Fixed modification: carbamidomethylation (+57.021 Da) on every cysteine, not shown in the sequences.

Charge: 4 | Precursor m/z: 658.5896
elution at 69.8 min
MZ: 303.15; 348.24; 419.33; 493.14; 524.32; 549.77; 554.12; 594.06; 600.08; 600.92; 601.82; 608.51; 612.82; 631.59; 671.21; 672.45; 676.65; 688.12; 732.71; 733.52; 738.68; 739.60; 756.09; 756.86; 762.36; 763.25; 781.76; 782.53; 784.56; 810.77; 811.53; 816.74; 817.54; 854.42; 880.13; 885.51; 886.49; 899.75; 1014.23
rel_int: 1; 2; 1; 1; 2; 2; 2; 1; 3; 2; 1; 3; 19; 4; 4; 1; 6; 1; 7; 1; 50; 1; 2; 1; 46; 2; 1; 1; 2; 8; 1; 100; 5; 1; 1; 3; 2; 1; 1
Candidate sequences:
#1 ALYAWNN(deam)GHQTLYNVTLFHVIR | 75%
#2 ALYAWN(deam)NGHQTLYNVTLFHVIR | 15%
#3 ALYAWNNGHQ(deam)TLYNVTLFHVIR | 5%
Positional isomers that this scan does not fully resolve.
Peak labels (best match):
ion	m/z
y15+++	600.08
y10++	631.59
y5	671.21
y12++ or y18+++	738.68
y19+++	762.36
y20+++	816.74
y7	885.51
y7 isotope	886.49

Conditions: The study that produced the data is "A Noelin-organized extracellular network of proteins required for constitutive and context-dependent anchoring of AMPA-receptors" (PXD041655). Species listed for the study: Mus musculus and Rattus norvegicus. Brain membranes solubilized in ComplexioLyte buffers, immunoprecipitated, run briefly on SDS-PAGE, silver-stained lanes cut into 2-3 sections, in-gel trypsin digestion; nanoLC C18 acetic acid/acetonitrile gradient, Orbitrap Elite positive mode, top-10 CID. The sample: method: Orbitrap Elite, nanoLC-MS/MS, CID top-10, positive; genotype: wild type; treatment: affinity purification with anti-His-tag antibody. Peptides were produced with trypsin as the protease. Peptide fragmentation: CID. Fragment masses are of low resolution, good to about 0.5 m/z.